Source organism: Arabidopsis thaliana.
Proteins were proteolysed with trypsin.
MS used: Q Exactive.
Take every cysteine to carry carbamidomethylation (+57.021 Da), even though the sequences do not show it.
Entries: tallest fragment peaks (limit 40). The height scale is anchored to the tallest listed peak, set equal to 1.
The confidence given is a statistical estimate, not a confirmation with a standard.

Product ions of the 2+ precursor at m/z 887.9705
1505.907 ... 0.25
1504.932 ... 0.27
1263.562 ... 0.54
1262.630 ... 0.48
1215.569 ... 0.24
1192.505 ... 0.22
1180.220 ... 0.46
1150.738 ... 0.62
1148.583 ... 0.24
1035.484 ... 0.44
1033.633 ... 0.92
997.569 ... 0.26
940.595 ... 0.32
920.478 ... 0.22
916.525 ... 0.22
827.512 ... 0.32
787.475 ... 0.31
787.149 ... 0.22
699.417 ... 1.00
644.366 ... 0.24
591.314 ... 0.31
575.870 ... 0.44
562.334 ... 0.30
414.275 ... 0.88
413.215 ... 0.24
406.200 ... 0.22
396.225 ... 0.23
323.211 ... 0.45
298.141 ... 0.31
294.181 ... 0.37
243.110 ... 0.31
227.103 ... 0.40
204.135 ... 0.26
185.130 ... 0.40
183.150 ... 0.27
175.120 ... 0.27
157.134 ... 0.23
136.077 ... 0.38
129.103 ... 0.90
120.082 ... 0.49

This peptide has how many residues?
It has 17 residues.

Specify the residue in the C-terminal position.
Lysine, K.

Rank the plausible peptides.
ALAGTVNIDFETEPIGK
Estimated confidence: 0.99
Other candidates: none

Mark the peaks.
120.08 → immonium F
129.10 → y1-H2O
157.13 → a2
185.13 → b2
204.14 → y2
396.23 → b5-H2O
414.28 → y4
644.37 → y6
920.48 → y8
1148.58 → y10
1262.63 → y11

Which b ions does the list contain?
b2.

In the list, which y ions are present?
y2, y4, y6, y8, y10 and y11.